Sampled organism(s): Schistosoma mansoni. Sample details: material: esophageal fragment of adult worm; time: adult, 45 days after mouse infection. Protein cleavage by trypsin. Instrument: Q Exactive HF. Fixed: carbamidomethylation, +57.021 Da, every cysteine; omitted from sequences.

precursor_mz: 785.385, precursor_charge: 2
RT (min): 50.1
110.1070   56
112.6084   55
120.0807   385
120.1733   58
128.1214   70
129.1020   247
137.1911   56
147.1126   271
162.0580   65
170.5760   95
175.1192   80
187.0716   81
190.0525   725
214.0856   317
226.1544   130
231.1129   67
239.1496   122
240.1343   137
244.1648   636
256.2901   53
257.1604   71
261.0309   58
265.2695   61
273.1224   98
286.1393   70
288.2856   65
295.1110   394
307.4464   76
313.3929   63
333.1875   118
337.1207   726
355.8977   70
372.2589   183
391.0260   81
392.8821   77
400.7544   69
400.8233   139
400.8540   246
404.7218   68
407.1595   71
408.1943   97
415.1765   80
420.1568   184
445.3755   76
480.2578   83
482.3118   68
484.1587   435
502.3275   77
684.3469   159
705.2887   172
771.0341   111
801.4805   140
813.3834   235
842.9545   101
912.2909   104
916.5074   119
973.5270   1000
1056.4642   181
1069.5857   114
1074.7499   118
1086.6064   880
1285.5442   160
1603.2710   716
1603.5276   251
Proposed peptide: (+42.01)-M(+15.99)FM(+15.99)LGDSTLQKPK
ID confidence: confident
Modified residues: acetylation on the N-terminus, oxidation on M1 and oxidation on M3; Molecular formula: C68H112N16O22S2; Matched intensity: 59%; Cleavages seen: 9 of 12; From protein: Mitochondrial import receptor subunit TOM7 homolog (A0A5K4F3B3); Location: 1-13; Order not shown by the fragments: S7-Q10
Matched peaks:
y1 147.1126
y2 244.1648
y3 372.2589
y7 801.4805
y8 916.5074
y9 973.5270
y10 1086.6064
b1 190.0525
b2 337.1207
b3 484.1587
y1-18 129.1020
y2-18 226.1544
y10-17 1069.5857
b2-64 273.1224
b3-64 420.1568
b6-64 705.2887
a1 162.0580
int(QK) 257.1604
int(LGD) 286.1393
int(FM(+15.99)) 295.1110
int(FM(+15.99)L) 408.1943
F immonium 120.0807